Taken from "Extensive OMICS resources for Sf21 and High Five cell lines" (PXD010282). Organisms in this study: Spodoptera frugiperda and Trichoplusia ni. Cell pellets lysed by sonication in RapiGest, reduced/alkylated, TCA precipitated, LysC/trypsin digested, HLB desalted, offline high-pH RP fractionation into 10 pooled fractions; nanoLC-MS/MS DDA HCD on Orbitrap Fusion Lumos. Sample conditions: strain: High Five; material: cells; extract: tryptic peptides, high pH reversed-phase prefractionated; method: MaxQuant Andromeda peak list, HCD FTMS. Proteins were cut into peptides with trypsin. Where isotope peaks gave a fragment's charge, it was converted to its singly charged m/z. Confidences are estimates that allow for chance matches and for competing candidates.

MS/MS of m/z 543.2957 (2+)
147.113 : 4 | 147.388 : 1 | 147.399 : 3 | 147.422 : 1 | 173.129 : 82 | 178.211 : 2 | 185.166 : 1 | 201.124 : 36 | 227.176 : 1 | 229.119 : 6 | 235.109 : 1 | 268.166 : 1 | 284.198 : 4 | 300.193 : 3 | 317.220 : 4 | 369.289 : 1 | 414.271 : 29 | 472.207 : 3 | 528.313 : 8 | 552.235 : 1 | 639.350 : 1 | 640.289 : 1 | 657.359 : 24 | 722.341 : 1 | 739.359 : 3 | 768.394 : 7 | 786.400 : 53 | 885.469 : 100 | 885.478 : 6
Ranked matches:
  SIVEENPGIK | 0.99
PTMs: none | Chemical formula: C47H80N12O17 | Matched intensity: 93% | Backbone bonds with an ion: 7 of 9 | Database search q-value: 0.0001 | Protein: FACT complex subunit SSRP1 (LOC113501845, A0A7E5WEV0) | Order not fixed by the main ion series: S1-I2, G8-I9
Matched peaks: y_1 at 147.113, y_3 at 317.220, y_4 at 414.271, y_5 at 528.313, y_6 at 657.359, y_7 at 786.400, y_8 at 885.469, b_2 at 201.124, b_3 at 300.193, y_6-H2O at 639.350, y_7-H2O at 768.394, a_2 at 173.129, internal VE at 229.119, internal PGI at 268.166, internal VEEN at 472.207